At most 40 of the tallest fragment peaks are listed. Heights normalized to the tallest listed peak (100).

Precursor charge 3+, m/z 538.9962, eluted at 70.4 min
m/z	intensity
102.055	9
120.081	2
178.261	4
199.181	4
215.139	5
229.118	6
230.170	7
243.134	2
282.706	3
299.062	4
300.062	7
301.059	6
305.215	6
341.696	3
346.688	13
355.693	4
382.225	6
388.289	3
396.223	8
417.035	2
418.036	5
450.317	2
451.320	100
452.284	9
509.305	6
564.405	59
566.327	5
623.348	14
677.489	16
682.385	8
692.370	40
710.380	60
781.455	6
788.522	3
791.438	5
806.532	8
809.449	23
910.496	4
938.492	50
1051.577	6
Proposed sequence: [+304.2071]-FGGGSVELLK[+304.2071]
Certainty: high, 99%
Close rivals: none close
PTMs: a TMTpro tag on the N-terminus and a TMTpro tag on K10
Intensity explained: 85%
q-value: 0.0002
Protein: Trifunctional enzyme subunit alpha, mitochondrial (Hadha, Q8BMS1)
Protein's organism: Mus musculus
Residues the ladder does not order: none
Fragment assignments:
mz,ion
451.320,y1
564.405,y2
282.706,y2++
677.489,y3
806.532,y4
452.284,b1
509.305,b2
566.327,b3
623.348,b4
710.380,b5
809.449,b6
938.492,b7
1051.577,b8
788.522,y4-H2O
692.370,b5-H2O
791.438,b6-H2O
682.385,a5
781.455,a6
910.496,a7
215.139,int. EL-CO
229.118,int. VE
243.134,int. EL
102.055,imm E
120.081,imm F
305.215,cleaved tag

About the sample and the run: Origin (species): Mus musculus. Sample conditions: material: heart. Cleaved with trypsin. Peptides were fragmented with HCD and the spectra were recorded on Orbitrap Fusion Lumos.